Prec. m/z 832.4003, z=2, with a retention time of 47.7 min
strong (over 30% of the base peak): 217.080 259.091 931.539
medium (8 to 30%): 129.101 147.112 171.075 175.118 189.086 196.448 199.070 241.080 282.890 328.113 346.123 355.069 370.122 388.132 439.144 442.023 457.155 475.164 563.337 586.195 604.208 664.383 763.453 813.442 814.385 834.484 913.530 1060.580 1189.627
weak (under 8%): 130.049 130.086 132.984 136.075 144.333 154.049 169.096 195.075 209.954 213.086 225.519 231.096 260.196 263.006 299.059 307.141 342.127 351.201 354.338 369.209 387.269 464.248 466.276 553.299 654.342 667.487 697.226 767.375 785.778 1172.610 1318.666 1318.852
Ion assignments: y1+ = 147.112; y2+ = 260.196; y5+ = 563.337; y6+ = 664.383; y7+ = 763.453; y8+ = 834.484; y9+ = 931.539; y9++ = 466.276; y10+ = 1060.580; y11+ = 1189.627; y12+ = 1318.666; b2+ = 217.080; b3+ = 346.123; b4+ = 475.164; b5+ = 604.208; y1-H2O+ = 129.101; y1-NH3+ = 130.086; y9-H2O+ = 913.530; y11-NH3+ = 1172.610; b2-H2O+ = 199.070; b3-H2O+ = 328.113; b4-H2O+ = 457.155; b5-H2O+ = 586.195; a2+ = 189.086; internal-PA = 169.096; internal-EE-CO = 231.096; internal-EE-H2O = 241.080; internal-EE = 259.091; internal-PAVT = 369.209; internal-EEE-H2O = 370.122; internal-EEE = 388.132
Top hit: SEEEEEPAVTTTTLK (prob. 0.99)
Chemical formula: C69H114N16O31
Explained intensity: 69%
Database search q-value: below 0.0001
Source protein: Trichohyalin-like (LOC115580185, A0A671TIU8)
Protein positions: 966-980
Protein's organism: Sparus aurata
Precursor neutral mass: 1662.786 Da
Order taken from the database: S1-E2

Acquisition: The sample was obtained from Sparus aurata. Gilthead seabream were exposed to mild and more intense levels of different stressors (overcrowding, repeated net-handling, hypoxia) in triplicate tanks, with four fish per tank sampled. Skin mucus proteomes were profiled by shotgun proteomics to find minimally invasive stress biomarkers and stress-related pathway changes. Conditions of this sample: material: skin mucus; treatment: repeated net-handling. enzyme=trypsin. MS instrument: Q Exactive.